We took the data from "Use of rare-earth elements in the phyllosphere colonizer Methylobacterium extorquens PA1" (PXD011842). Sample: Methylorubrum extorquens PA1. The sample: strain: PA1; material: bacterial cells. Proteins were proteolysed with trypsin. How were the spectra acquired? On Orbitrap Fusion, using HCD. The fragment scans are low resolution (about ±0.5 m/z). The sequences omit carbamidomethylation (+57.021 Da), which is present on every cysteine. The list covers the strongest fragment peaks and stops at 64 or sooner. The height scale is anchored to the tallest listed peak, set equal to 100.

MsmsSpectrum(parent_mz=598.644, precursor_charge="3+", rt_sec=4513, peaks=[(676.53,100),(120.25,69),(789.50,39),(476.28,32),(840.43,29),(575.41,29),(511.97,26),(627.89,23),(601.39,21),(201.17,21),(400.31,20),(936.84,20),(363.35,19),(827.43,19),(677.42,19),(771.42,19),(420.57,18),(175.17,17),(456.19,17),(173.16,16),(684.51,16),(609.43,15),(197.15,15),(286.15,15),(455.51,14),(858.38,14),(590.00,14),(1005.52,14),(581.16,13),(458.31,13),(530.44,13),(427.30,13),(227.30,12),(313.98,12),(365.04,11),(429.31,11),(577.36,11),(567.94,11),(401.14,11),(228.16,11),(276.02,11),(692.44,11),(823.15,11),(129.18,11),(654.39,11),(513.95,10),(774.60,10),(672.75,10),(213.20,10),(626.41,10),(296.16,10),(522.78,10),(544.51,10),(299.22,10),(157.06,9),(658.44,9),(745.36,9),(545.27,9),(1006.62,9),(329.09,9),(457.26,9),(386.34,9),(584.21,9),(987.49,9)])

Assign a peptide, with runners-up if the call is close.
IPSETQDSFITVLSEK (99%)

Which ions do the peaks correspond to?
676.53: y6; 120.25: immonium F; 789.50: y7; 476.28: y4; 575.41: y5; 601.39: b11-H2O++; 363.35: y3; 677.42: y6 M+1; 771.42: b7; 684.51: y12++; 858.38: b8; 1005.52: b9; 458.31: y4-H2O; 427.30: b4; 129.18: y1-H2O; 658.44: y6-H2O; 1006.62: b9 M+1; 987.49: b9-H2O

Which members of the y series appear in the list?
y3, y4, y5, y6, y7 and y12.

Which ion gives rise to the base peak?
The peak at m/z 676.53 is the ion y6, which here means the last 6 residues (TVLSEK), charge 1+.

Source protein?
ATPase (BK022_25865, A0A1S1NZU5), residues 167 to 182 (shared; other genes: 1).